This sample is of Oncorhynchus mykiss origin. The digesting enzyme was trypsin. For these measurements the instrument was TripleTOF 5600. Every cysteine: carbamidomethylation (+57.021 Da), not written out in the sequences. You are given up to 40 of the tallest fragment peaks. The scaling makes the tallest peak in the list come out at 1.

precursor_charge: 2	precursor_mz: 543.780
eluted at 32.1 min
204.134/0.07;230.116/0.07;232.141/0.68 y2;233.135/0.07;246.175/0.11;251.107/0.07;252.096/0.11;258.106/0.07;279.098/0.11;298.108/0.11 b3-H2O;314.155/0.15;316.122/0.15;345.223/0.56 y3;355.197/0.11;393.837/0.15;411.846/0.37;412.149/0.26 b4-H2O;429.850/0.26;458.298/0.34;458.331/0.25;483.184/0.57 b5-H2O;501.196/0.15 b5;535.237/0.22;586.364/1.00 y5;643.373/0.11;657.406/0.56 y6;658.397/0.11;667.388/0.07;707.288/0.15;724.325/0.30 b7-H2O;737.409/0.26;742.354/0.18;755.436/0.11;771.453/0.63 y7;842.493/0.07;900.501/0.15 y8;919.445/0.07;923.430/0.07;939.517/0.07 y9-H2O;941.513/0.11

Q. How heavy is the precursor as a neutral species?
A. 1085.545 Da; that is (m/z − 1.00728) times 2.

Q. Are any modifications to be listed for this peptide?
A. No reportable modification.

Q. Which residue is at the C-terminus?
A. R, that is, arginine.

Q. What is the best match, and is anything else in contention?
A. EGENAQLLGR (99%)

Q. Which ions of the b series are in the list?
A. b5.

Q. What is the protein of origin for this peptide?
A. Hydroxysteroid (17-beta) dehydrogenase 14 (A0A8C7VIP3), residues 216 to 225 (not unique: other genes encoding it, 5).

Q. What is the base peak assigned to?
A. It is y5 at m/z 586.364: the last 5 residues (QLLGR), charge 1+.

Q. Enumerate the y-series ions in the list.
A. y2, y3, y5, y6, y7 and y8.